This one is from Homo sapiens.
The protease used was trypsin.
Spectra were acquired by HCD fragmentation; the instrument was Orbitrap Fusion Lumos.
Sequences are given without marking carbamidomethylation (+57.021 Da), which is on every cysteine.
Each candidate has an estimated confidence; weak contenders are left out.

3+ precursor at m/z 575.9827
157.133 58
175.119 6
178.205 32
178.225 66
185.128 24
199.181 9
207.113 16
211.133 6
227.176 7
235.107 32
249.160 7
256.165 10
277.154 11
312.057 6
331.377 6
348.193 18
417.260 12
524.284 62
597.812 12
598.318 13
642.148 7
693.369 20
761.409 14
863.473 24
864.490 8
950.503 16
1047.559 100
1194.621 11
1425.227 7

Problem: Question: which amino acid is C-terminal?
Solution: R, that is, arginine.

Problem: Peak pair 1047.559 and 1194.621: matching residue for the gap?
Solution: The distance between the peaks is 147.062, which fits the residue mass of phenylalanine (F), 147.068.

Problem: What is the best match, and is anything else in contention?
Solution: AIAYLFPSGLFEK(gg)R (confidence 0.99)

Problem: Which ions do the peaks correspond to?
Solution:
y1: 175.119
y2: 417.260
y4: 693.369
y7: 950.503
y8: 1047.559
y8^2: 524.284
y9: 1194.621
y9^2: 597.812
b2: 185.128
b3: 256.165
b8: 863.473
a2: 157.133
int. AY-CO: 207.113
int. AY: 235.107
int. YL-CO: 249.160
int. YL: 277.154
int. IAY: 348.193
y9^2 iso1: 598.318

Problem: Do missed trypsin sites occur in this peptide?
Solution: No.

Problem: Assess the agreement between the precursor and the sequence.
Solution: The mass error is +0.7 ppm, as the calculated m/z is 575.9823.

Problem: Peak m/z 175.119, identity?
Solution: Ion y1 is the peak at m/z 175.119: the last residue (R), charge 1+.

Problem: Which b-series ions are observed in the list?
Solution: b2, b3 and b8.